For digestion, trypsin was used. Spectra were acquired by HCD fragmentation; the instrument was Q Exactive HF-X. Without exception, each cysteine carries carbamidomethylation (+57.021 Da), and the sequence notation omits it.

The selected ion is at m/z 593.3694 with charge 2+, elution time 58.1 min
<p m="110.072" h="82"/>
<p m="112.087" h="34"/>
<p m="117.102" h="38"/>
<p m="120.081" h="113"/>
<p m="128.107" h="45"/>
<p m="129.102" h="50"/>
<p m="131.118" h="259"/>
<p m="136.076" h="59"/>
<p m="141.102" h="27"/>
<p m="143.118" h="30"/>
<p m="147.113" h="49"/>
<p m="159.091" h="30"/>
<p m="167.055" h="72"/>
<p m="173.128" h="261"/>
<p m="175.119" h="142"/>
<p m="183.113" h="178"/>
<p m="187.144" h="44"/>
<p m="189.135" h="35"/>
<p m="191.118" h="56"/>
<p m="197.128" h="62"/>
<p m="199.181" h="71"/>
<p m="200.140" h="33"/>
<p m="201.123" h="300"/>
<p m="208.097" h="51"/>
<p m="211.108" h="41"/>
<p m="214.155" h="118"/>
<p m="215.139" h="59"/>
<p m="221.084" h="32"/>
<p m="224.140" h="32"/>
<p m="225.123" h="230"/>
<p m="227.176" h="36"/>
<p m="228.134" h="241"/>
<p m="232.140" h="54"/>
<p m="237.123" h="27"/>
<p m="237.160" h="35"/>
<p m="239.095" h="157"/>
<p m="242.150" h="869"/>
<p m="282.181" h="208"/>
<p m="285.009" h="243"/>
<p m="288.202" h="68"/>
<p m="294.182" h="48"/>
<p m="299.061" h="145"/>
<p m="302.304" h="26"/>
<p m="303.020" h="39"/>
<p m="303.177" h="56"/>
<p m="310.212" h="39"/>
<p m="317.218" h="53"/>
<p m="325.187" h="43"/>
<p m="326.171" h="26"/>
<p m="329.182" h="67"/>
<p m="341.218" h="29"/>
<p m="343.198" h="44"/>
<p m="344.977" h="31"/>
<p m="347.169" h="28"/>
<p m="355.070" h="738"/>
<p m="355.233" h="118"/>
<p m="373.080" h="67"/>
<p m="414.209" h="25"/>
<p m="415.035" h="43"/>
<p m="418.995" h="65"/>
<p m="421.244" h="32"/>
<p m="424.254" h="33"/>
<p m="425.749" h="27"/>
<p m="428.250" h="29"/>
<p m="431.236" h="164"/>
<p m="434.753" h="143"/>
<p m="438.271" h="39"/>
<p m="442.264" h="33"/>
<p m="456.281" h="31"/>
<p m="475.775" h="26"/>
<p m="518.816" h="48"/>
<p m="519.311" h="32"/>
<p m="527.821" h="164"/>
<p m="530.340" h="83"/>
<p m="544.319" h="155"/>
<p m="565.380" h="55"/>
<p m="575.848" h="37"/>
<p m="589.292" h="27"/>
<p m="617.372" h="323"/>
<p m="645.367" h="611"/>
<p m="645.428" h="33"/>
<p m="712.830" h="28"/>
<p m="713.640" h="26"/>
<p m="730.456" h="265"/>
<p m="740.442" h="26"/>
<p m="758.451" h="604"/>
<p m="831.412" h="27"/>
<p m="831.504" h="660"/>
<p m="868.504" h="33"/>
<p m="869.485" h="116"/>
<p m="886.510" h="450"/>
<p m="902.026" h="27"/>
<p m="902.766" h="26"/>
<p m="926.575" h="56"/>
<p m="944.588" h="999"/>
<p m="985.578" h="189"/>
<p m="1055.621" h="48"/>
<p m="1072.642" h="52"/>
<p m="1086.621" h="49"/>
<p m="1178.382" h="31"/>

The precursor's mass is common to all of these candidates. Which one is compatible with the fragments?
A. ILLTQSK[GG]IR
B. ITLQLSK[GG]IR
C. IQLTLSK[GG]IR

Select C (IQLTLSK[GG]IR). b and y ions matched: 6 for A, 8 for B and 11 for C.

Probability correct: 0.99
Fragment matches:
  175.119 y1
  288.202 y2
  530.340 y3
  617.372 y4
  730.456 y5
  831.504 y6
  944.588 y7
  1072.642 y8
  242.150 b2
  355.233 b3
  456.281 b4
  926.575 y7-H2O
  1055.621 y8-NH3
  527.821 y8-H2O²⁺
  224.140 b2-H2O
  225.123 b2-NH3
  438.271 b4-H2O
  214.155 a2
  325.187 QLT-H2O internal
  343.198 QLT internal
  112.087 R-NH3 immonium